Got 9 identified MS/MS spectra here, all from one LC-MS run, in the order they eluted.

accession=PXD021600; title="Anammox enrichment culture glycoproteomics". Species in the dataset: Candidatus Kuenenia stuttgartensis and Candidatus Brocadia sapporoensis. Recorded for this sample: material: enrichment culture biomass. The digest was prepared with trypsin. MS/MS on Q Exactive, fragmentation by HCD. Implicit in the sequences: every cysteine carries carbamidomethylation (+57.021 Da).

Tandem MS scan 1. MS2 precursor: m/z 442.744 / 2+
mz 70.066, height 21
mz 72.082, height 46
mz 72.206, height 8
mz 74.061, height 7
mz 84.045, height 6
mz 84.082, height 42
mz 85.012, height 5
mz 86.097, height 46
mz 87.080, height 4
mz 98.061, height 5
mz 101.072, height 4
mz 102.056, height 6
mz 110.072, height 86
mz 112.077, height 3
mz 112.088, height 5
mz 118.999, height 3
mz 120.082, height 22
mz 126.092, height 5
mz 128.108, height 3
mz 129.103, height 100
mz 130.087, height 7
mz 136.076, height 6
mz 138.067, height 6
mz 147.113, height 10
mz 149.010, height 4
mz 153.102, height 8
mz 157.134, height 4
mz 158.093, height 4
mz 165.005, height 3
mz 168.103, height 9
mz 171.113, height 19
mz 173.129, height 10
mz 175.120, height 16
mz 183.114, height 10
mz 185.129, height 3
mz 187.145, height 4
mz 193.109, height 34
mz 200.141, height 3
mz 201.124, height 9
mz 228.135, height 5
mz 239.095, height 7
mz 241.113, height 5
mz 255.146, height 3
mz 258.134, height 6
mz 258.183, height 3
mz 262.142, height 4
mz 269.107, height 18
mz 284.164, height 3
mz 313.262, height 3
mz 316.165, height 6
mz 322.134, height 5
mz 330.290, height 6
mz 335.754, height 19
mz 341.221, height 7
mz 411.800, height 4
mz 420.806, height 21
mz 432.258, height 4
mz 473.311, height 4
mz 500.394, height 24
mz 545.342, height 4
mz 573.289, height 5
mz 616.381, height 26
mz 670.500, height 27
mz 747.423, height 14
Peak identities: [(175.120, "y_1 +R"), (432.258, "y_4 +VGT"), (545.342, "y_5 +L"), (616.381, "y_6 +A"), (747.423, "y_7 +M"), (269.107, "b_2 +HM"), (158.093, "y_1-NH3"), (316.165, "y_3-NH3"), (322.134, "b_3-H2O"), (241.113, "a_2"), (341.221, "int ALVG"), (72.082, "imm. V"), (74.061, "imm. T"), (86.097, "imm. L/I"), (110.072, "imm. H"), (112.088, "imm. R-NH3")]
Rank 1: HMALVGTR, 99%
Modified residues: none; Monoisotopic mass: 883.4698 Da; Bond coverage: 5 of 7; Residues the ladder does not order: V5-T7

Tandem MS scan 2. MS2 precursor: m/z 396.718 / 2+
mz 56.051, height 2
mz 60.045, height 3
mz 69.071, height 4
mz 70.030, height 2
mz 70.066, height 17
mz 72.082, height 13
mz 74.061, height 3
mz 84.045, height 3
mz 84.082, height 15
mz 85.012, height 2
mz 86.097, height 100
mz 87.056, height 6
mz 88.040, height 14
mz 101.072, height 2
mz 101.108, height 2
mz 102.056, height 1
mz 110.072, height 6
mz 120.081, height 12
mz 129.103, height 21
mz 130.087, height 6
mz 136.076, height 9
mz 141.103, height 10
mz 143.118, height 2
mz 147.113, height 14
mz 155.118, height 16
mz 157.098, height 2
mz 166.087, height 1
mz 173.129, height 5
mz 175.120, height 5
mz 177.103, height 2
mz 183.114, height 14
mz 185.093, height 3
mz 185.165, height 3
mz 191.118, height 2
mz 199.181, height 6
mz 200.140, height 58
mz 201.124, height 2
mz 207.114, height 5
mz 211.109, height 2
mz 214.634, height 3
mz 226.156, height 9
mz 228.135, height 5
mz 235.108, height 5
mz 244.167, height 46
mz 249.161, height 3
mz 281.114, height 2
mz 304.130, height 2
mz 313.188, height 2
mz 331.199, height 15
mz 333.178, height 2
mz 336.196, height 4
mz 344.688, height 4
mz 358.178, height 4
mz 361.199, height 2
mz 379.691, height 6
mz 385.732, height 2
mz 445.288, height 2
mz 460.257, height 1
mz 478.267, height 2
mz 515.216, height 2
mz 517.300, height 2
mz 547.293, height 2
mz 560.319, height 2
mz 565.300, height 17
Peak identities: [(147.113, "y_1 +K"), (244.167, "y_2 +P"), (331.199, "y_3 +S"), (478.267, "y_4 +F"), (565.300, "y_5 +S"), (228.135, "b_2 +NI"), (129.103, "y_1-H2O"), (130.087, "y_1-NH3"), (226.156, "y_2-H2O"), (313.188, "y_3-H2O"), (460.257, "y_4-H2O"), (547.293, "y_5-H2O"), (211.109, "b_2-NH3"), (87.056, "a_1"), (200.140, "a_2"), (157.098, "int SP-CO"), (173.129, "int IS-CO"), (183.114, "int IS-H2O"), (185.093, "int SP"), (201.124, "int IS"), (207.114, "int SF-CO"), (235.108, "int SF"), (60.045, "imm. S"), (70.066, "imm. P"), (84.082, "imm. K-NH3"), (86.097, "imm. L/I"), (101.108, "imm. K"), (120.081, "imm. F")]
Rank 1: NISFSPK, 99%
Modified residues: none; Monoisotopic mass: 791.4178 Da; Bond coverage: 5 of 6; Residues the ladder does not order: N1-I2

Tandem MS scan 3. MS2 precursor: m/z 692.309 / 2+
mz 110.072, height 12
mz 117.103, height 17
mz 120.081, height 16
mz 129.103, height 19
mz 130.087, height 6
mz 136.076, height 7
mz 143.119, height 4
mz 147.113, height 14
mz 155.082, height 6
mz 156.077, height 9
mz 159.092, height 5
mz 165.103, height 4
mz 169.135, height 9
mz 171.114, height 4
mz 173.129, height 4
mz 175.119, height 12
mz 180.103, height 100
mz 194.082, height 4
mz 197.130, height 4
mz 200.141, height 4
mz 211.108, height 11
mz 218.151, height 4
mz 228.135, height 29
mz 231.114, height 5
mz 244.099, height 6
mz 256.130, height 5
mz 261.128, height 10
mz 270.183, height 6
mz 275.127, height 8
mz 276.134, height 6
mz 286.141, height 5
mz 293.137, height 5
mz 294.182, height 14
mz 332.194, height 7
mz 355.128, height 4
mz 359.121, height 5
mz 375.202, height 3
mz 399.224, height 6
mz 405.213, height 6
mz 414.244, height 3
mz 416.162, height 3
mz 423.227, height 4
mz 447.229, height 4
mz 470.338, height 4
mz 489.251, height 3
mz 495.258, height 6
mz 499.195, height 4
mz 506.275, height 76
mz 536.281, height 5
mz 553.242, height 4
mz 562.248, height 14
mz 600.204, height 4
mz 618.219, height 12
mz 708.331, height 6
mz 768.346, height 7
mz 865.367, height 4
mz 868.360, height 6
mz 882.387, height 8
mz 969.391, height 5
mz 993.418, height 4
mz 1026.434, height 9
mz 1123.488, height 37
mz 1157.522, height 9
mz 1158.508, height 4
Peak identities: [(175.119, "y_1 +R"), (506.275, "y_4 +PAY"), (708.331, "y_6 +SD"), (868.360, "y_7 +C"), (1026.434, "y_9 +GT"), (1123.488, "y_10 +P"), (562.248, "y_10^2"), (261.128, "b_2 +LM[+15.9949]"), (489.251, "y_4-NH3"), (553.242, "y_10-H2O^2"), (197.130, "b_2-CH4SO"), (294.182, "b_3-CH4SO"), (256.130, "int PGT"), (416.162, "int PGTC"), (618.219, "int PGTCSD"), (136.076, "imm. Y")]
Rank 1: LM[+15.9949]PGTCSDPAYR, 99%
Modified residues: oxidation on M2; Monoisotopic mass: 1382.5959 Da; Bond coverage: 6 of 11; Residues the ladder does not order: L1-M2, G4-T5, S7-D8, P9-Y11
Likely co-fragmented peptide: VQFQNGSEYNAK, charge 2, m/z 692.83; its peaks: y_1 147.113, y_2 218.151, b_2 228.135, y_3 332.194, b_3 375.202, y_4 495.258, y_10 1157.522

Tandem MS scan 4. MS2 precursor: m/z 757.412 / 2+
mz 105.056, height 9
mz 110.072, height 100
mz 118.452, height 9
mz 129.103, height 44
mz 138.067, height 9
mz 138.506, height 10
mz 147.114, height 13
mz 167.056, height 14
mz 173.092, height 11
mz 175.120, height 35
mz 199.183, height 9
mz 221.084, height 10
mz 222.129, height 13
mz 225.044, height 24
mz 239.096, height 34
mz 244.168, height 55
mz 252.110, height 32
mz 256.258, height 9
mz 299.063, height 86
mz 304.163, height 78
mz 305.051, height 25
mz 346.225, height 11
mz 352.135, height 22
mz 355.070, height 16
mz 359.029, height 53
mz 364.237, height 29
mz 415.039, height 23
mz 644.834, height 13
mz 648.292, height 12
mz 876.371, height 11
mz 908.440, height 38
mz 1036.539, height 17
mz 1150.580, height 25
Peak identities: [(175.120, "y_1 +R"), (304.163, "y_2 +E"), (648.292, "y_5 +TQD"), (908.440, "y_7 +FL"), (1036.539, "y_8 +K"), (1150.580, "y_9 +N"), (364.237, "b_3 +LLH"), (346.225, "b_3-H2O"), (199.183, "a_2"), (110.072, "imm. H")]
Rank 1: LLHNKFLTQDER, 99%
Modified residues: none; Monoisotopic mass: 1512.8049 Da; Bond coverage: 6 of 11; Residues the ladder does not order: L1-H3, F6-L7, T8-D10

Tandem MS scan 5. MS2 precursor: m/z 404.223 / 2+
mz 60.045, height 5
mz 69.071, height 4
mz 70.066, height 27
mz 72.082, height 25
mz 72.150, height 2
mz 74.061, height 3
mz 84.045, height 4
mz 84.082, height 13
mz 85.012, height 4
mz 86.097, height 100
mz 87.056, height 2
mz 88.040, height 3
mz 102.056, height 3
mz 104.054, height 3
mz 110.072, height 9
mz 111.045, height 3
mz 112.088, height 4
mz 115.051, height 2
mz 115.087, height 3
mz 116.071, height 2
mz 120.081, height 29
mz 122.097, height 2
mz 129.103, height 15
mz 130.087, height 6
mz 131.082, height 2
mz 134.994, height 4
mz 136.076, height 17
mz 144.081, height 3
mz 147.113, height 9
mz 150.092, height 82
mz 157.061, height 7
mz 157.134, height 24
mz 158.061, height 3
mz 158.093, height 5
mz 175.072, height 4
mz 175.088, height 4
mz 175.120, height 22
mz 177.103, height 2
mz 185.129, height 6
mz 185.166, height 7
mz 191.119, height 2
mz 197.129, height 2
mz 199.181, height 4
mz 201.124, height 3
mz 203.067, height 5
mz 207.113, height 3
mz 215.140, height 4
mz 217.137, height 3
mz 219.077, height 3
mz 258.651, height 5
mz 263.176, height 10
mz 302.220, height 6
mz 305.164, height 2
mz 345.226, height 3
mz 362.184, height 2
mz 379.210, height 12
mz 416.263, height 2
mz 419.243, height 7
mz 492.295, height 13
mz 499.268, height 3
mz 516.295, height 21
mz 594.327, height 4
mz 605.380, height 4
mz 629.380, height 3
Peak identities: [(175.120, "y_1 +R"), (379.210, "y_3 +GF"), (492.295, "y_4 +I"), (605.380, "y_5 +I"), (203.067, "b_2 +SD"), (158.093, "y_1-NH3"), (305.164, "y_2-NH3"), (362.184, "y_3-NH3"), (60.045, "a_1"), (175.072, "a_2"), (86.097, "imm. L/I"), (88.040, "imm. D"), (112.088, "imm. R-NH3"), (120.081, "imm. F")]
Rank 1: SDIIGFR, 95%
Modified residues: none; Monoisotopic mass: 806.4287 Da; Bond coverage: 4 of 6; Residues the ladder does not order: S1-D2, G5-F6

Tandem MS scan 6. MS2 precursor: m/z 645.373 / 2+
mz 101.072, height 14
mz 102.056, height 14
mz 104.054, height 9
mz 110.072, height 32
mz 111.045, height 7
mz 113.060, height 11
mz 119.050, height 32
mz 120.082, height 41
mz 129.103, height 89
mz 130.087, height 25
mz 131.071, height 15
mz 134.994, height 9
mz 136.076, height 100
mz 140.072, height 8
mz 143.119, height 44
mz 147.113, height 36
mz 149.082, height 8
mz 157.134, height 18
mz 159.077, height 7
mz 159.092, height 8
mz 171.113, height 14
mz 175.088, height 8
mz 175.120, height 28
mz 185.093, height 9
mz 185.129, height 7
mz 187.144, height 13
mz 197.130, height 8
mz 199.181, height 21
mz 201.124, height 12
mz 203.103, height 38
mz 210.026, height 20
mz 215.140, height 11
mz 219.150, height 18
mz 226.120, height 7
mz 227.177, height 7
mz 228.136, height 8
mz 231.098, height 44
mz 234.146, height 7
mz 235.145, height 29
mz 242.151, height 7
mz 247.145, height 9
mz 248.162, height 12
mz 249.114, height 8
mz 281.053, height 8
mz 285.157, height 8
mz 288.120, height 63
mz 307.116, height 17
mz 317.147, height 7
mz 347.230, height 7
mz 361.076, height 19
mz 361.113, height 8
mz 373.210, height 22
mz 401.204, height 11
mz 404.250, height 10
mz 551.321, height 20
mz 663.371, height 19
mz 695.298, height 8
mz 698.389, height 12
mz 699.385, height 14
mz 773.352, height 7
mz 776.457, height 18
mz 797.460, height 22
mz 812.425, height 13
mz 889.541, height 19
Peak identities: [(147.113, "y_1 +K"), (248.162, "y_2 +T"), (347.230, "y_3 +V"), (663.371, "y_7"), (776.457, "y_8 +L"), (889.541, "y_9 +I"), (231.098, "b_2 +TE"), (288.120, "b_3 +G"), (401.204, "b_4 +I"), (129.103, "y_1-H2O"), (130.087, "y_1-NH3"), (203.103, "a_2"), (373.210, "a_4"), (242.151, "int AAV"), (317.147, "int SSAA"), (102.056, "imm. E")]
Rank 1: TEGIILSSAAVTK, 99%
Modified residues: none; Monoisotopic mass: 1288.7238 Da; Bond coverage: 8 of 12; Residues the ladder does not order: T1-E2, S7-A10

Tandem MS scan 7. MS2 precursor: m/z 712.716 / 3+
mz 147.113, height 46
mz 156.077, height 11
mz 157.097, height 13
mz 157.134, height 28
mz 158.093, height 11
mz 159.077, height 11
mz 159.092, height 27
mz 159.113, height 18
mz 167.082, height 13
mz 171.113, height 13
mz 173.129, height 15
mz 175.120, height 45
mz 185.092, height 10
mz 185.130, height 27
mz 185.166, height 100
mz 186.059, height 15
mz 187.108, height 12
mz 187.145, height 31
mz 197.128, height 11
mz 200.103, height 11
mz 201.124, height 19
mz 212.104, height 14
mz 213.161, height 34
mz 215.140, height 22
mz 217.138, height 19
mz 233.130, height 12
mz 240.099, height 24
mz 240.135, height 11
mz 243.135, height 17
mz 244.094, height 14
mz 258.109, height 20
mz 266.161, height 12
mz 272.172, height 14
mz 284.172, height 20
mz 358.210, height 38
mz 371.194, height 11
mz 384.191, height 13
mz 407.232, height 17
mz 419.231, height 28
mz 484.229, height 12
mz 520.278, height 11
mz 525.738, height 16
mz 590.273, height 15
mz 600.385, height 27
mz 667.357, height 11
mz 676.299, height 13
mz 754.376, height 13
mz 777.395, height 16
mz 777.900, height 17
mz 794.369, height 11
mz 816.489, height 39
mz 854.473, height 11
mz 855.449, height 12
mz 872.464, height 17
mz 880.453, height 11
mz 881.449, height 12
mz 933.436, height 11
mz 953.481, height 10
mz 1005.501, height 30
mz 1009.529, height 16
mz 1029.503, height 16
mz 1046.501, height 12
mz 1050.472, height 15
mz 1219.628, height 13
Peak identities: [(147.113, "y_1 +K"), (284.172, "y_2 +H"), (872.464, "y_7"), (1009.529, "y_8 +H"), (777.395, "y_13^2"), (213.161, "b_2 +VI"), (266.161, "y_2-H2O"), (855.449, "y_7-NH3"), (953.481, "y_16-H2O^2"), (185.166, "a_2"), (371.194, "int IEQ"), (777.900, "y_13^2 iso1")]
Rank 1: VIEQLSNETLHSLKEMHK, 90%
Modified residues: none; Monoisotopic mass: 2135.1045 Da; Bond coverage: 6 of 17; Residues the ladder does not order: V1-I2, E3-L5, S6-L10, S12-M16

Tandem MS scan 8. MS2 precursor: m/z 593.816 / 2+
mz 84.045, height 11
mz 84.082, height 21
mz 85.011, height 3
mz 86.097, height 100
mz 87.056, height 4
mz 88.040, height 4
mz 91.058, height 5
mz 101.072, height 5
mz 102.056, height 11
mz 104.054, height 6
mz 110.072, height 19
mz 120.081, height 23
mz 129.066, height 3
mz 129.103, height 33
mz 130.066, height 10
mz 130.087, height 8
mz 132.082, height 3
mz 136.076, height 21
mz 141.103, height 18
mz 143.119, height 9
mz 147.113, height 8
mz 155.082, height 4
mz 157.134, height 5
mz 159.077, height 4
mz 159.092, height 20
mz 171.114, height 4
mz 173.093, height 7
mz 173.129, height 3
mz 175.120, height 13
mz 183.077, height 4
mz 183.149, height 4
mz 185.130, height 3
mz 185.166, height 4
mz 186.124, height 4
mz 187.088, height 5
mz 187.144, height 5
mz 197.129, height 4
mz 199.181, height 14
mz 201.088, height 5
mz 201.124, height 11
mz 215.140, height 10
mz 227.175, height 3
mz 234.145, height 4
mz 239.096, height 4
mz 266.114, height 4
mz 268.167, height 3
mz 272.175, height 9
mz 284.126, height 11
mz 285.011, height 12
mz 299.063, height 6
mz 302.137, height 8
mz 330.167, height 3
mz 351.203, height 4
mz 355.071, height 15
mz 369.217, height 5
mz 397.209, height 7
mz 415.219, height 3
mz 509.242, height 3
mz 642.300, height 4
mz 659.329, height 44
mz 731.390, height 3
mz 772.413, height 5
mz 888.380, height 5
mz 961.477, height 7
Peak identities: [(175.120, "y_1 +R"), (659.329, "y_5"), (330.167, "y_5^2"), (772.413, "y_6 +I"), (201.088, "b_2 +EA"), (302.137, "b_3 +T"), (415.219, "b_4 +L"), (642.300, "y_5-NH3"), (183.077, "b_2-H2O"), (284.126, "b_3-H2O"), (397.209, "b_4-H2O"), (102.056, "a_1"), (173.093, "a_2"), (84.045, "imm. E-H2O"), (86.097, "imm. L/I"), (87.056, "imm. N"), (159.092, "imm. W")]
Rank 1: EATLIPSWNR, 99%
Modified residues: none; Monoisotopic mass: 1185.6142 Da; Bond coverage: 5 of 9; Residues the ladder does not order: E1-A2, P6-N9

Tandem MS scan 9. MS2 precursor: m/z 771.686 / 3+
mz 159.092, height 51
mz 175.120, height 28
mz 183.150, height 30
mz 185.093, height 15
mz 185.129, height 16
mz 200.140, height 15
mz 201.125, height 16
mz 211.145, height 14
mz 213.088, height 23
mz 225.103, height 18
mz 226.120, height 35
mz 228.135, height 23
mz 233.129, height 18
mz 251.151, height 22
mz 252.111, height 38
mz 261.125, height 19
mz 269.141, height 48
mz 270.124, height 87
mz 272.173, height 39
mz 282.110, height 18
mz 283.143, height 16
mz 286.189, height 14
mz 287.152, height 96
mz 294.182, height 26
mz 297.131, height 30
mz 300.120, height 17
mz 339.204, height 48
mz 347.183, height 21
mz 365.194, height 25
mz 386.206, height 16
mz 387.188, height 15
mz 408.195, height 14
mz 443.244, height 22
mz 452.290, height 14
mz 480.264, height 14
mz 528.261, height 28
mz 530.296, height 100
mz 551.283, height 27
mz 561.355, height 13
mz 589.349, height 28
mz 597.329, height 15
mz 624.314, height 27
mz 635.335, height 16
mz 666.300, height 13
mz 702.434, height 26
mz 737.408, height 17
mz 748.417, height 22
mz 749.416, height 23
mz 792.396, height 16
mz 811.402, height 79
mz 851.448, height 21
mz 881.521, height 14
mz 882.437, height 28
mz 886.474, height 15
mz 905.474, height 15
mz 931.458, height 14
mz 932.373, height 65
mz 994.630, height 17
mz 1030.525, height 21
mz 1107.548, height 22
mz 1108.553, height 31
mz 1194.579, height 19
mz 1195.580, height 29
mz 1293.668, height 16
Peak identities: [(294.182, "y_2 +FK"), (480.264, "y_3 +W"), (624.314, "y_5 +GS"), (737.408, "y_6 +L"), (851.448, "y_7 +N"), (252.111, "b_2 +HN"), (365.194, "b_3 +I"), (528.261, "b_4 +Y"), (932.373, "b_8"), (347.183, "b_3-H2O"), (159.092, "imm. W")]
Rank 1: HNIYSSDDVADNMNLGSWFK, 90%
Modified residues: none; Monoisotopic mass: 2312.0168 Da; Bond coverage: 9 of 19; Residues the ladder does not order: H1-N2, S5-D8, V9-M13, G16-S17, F19-K20
Likely co-fragmented peptide: QWPIQLHLVSPQAPYFQEK, charge 3, m/z 770.41; its peaks: y_4 551.283, y_6 811.402, y_7 882.437, y_9 1107.548, y_10 1194.579